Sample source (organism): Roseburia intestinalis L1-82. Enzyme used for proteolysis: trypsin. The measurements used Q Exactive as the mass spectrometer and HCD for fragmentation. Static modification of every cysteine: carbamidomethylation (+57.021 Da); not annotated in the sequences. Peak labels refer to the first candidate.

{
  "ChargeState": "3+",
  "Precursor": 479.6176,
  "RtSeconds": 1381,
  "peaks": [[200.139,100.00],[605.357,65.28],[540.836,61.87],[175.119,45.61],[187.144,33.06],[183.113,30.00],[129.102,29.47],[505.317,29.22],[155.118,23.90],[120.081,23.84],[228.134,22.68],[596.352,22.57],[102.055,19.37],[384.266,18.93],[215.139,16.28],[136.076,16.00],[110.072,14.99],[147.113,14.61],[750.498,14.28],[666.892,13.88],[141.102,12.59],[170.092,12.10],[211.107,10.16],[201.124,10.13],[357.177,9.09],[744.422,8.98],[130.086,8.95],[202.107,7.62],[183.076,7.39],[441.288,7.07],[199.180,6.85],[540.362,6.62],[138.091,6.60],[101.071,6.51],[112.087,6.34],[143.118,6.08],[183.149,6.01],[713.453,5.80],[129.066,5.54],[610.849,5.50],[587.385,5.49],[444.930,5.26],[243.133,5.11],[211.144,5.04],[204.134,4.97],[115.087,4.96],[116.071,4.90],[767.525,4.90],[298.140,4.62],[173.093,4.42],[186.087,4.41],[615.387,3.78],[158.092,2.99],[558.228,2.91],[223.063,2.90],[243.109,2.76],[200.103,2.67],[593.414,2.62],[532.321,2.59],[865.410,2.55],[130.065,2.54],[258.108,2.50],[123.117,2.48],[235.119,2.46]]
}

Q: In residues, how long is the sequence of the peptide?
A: The peptide has 13 residues.

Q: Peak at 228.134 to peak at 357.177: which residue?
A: A difference of 129.043 is observed; it matches glutamate (E), residue mass 129.043.

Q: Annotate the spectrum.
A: y1 at 175.119 | y6 at 767.525 | y6++ at 384.266 | y7++ at 441.288 | y9++ at 505.317 | y10++ at 540.836 | y11++ at 605.357 | b2 at 228.134 | b3 at 357.177 | y1-NH3 at 158.092 | y4-NH3 at 540.362 | y6-NH3 at 750.498 | y10-NH3++ at 532.321 | y11-H2O++ at 596.352 | b2-NH3 at 211.107 | a2 at 200.139 | internal AG-CO at 101.071 | internal AG at 129.066 | internal PI-CO at 183.149 | internal AN at 186.087 | internal AGA at 200.103 | internal PI at 211.144 | internal LE-CO at 215.139 | internal GAN at 243.109 | internal LE at 243.133 | internal EAG at 258.108 | internal PIILR at 593.414 | immonium E at 102.055 | immonium R-NH3 at 112.087

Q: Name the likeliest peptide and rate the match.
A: NLEAGANPIILRR, probability 99%

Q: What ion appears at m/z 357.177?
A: The peak at m/z 357.177 comes from b3, that is, the first 3 residues (NLE), charge 1+.

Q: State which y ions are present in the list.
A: y1, y6, y7, y9, y10 and y11.